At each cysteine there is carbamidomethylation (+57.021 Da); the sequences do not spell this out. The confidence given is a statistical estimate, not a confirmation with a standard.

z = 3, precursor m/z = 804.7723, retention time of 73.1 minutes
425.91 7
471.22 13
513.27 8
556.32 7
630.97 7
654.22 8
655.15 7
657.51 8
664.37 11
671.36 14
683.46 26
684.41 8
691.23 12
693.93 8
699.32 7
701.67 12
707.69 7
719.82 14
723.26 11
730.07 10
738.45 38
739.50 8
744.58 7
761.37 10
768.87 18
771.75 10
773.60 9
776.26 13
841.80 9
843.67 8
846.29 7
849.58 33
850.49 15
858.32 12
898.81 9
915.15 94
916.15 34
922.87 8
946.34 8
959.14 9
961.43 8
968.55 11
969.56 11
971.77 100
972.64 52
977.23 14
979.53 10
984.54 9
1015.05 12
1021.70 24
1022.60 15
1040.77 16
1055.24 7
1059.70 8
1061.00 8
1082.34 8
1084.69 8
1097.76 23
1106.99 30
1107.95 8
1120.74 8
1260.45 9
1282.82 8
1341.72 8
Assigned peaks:
683.46 y6
968.55 y8 +WV
1282.82 y11 +KGE
719.82 y12²⁺ +R
849.58 y14²⁺ +VC
915.15 y15²⁺ +M
971.77 y16²⁺ +I
1106.99 y19²⁺ +GNV
738.45 y19³⁺
471.22 b5
723.26 b13²⁺
556.32 a6
1097.76 y9 or y19-H2O²⁺
684.41 y6 M+1
Leading candidate: SLGNVIMVCRKGEWVALNPLR
Posterior probability: 0.90
Modified residues: only the fixed ones; Calculated mass: 2411.2930 Da; Precursor error: +0.9 ppm; Explained intensity: 43%; Backbone bonds with an ion: 8 of 20; Species: Homo sapiens; Neutral mass: 2411.295 Da; Order taken from the database: S1-L2, G3-V5, V8-C9, K11-E13, W14-V15, A16-R21

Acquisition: Sample species: Homo sapiens. The sample: material: blood plasma, immunodepleted of 14 abundant proteins. Digest: trypsin. Precursors were fragmented using CID; instrument: LTQ Orbitrap Elite. Fragment masses are of low resolution, good to about 0.5 m/z.